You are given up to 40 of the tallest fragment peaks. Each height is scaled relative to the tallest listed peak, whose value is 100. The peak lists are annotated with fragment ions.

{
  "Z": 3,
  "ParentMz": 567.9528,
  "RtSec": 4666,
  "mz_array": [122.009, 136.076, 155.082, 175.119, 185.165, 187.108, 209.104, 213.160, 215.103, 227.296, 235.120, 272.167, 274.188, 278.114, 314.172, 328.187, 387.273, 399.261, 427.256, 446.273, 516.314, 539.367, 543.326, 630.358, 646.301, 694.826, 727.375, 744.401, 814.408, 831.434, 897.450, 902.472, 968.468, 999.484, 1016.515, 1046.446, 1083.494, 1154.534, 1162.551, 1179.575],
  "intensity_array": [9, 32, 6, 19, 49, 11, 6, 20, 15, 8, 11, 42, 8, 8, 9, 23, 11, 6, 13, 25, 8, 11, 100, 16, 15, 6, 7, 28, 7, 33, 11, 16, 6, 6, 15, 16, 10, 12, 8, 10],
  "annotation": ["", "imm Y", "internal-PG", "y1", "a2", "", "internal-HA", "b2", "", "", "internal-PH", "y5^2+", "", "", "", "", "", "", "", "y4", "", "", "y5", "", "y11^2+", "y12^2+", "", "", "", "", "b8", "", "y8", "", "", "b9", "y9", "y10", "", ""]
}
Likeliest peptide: VLTPHADYC[+45.9877]LPGITR
Reliability: 0.99
Close rivals: none
PTMs: methylthio (MMTS) blocking on C9
Theoretical neutral mass: 1700.8378 Da
Precursor mass error: -0.7 ppm
Share of listed intensity explained: 58%
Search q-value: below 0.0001
Precursor neutral mass: 1700.837 Da
Order not shown by the fragments: V1-L2, G12-T14

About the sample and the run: Sample organism: Arabidopsis thaliana. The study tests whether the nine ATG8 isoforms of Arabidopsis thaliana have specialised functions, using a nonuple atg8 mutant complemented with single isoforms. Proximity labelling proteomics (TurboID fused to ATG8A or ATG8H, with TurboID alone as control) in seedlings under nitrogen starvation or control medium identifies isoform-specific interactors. Recorded for this sample: strain: Col-0; material: seedlings, 7-day-old; extract: streptavidin pull-down of biotinylated proteins, on-bead trypsin digest. The peptides come from proteins digested with trypsin. The fragmentation method was HCD, and the measurements were made on Orbitrap Exploris 480.